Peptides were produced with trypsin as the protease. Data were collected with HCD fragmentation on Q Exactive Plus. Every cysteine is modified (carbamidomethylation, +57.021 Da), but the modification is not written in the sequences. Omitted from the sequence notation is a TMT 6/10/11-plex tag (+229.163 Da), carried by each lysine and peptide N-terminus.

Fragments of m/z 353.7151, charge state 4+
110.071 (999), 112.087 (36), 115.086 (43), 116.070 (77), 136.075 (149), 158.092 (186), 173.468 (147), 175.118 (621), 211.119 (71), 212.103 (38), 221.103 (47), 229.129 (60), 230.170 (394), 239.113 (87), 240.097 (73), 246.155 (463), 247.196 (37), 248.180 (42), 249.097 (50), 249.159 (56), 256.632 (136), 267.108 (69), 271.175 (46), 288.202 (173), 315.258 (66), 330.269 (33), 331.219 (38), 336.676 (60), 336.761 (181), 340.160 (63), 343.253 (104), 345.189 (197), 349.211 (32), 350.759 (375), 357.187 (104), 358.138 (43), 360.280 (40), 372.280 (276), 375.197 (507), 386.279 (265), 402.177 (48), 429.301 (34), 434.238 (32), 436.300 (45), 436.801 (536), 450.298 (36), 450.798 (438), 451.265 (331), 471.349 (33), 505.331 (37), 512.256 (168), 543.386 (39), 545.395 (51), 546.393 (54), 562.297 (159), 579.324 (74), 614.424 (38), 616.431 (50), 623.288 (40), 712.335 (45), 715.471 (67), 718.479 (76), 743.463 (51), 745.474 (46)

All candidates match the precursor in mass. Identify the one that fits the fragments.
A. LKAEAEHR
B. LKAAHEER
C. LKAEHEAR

It's C: LKAEHEAR. Number of matched b and y ions: 8 for A, 5 for B and 10 for C.

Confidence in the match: confident
Peak labels:
mz,ion
110.071,immonium H
112.087,immonium R-17
158.092,y1-17
175.118,y1
229.129,y2-17
230.170,cleaved tag
239.113,int(EH-28)
246.155,y2
249.097,int(EH-18)
256.632,y4^2+
267.108,int(EH)
315.258,a1
343.253,b1
349.211,precursor-18^4+
350.759,b2^2+
357.187,y3-18
375.197,y3
386.279,b3^2+
429.301,int(KA)
450.798,b4^2+
512.256,y4
623.288,y5-18
712.335,y6